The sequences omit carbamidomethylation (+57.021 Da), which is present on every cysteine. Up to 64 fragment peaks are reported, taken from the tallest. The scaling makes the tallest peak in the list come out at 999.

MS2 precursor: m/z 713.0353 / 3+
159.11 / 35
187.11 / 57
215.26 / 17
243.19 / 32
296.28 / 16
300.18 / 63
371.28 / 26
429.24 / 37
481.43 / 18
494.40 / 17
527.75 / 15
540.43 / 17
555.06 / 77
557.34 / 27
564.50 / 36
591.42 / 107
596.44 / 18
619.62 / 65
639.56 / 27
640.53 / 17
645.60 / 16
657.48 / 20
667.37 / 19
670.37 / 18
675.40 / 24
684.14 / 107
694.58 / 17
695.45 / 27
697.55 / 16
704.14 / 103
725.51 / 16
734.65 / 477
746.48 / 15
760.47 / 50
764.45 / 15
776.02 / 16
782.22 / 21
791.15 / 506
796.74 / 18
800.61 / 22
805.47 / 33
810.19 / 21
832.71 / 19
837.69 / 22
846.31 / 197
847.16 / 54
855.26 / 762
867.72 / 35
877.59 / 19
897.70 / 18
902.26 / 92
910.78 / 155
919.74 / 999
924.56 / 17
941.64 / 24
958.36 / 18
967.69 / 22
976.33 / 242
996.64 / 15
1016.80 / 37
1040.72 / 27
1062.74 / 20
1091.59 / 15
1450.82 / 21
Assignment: DALEQITEEFRTLPFATR
Match confidence: 99%
Chemical formula: C95H149N25O31; Mass error: -0.5 ppm; Explained intensity: 78%; Precursor neutral mass: 2136.084 Da; Order not shown by the fragments: D1-A2, F10-R11, T12-L13, P14-R18
Labelled peaks:
ion	m/z
y15++	919.74
y14++	855.26
y13++	791.15
y12++	734.65
y16++	976.33
y14-H2O++ or y14-NH3++	846.31
y15-H2O++	910.78
y11++	684.14
y5	591.42
y9++	555.06
y10++	619.62
b3	300.18
b2	187.11
b4	429.24
a2	159.11
y7	805.47
b5	557.34
y12-NH3	1450.82
b6	670.37

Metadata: Recorded for this sample: run type: fraction series; organism: Candidatus Nanohaloarchaeum antarcticus with Halorubrum lacusprofundi (enrichment co-culture); material: cells (whole cell protein extract); extract: SDS-PAGE gel slice, in-gel trypsin digest; fraction: gel slice below 52 kDa. Proteolytic enzyme: trypsin. Recorded on Orbitrap Fusion Lumos. Fragments were measured at unit resolution, so match them within 0.5 m/z.